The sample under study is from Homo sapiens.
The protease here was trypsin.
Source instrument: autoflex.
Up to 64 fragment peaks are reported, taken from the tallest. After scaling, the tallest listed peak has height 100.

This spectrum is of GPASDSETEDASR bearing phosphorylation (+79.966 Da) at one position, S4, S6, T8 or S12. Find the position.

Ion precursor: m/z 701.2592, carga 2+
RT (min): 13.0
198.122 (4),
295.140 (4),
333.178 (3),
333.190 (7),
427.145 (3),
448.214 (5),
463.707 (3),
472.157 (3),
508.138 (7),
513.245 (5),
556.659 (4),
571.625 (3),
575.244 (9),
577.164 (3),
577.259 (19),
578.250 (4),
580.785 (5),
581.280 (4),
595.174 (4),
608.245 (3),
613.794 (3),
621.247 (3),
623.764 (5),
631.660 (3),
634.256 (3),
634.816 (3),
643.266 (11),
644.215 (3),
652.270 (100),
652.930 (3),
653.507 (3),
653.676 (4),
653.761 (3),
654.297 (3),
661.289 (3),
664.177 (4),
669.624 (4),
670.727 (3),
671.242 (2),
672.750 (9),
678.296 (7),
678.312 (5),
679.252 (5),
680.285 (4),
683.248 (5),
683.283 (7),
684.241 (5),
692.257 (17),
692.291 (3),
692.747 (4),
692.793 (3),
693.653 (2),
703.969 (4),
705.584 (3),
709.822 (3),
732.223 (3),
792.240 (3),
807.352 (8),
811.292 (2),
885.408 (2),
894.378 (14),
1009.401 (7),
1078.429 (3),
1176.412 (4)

The modified site is S4, giving GPAS(+79.97)DSETEDASR. Placement on S4 fits b5+ at 508.138, y8+ at 894.378 and y9+ at 1009.401; placement on S6 does not. A fit to y7+ at 807.352, y8+ at 894.378 and y9+ at 1009.401 is obtained with S4 and not with T8. Placement on S4 fits y5+ at 577.259, y7+ at 807.352 and y8+ at 894.378; placement on S12 does not.

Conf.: very high
Ions assigned: 333.190 [y3+], 448.214 [y4+], 577.259 [y5+], 678.312 [y6+], 807.352 [y7+], 894.378 [y8+], 1009.401 [y9+], 1176.412 [y10+], 672.750 [y12++], 508.138 [b5+], 595.174 [b6+], 661.289 [y6-NH3+], 1078.429 [y10-H3PO4+], 575.244 [y11-H3PO4++], 623.764 [y12-H3PO4++], 295.140 [b4-H3PO4+], 577.164 [b6-H2O+], 198.122 [a3+], 652.270 [p-H3PO4++], 692.257 [p-H2O++], 692.747 [p-NH3++]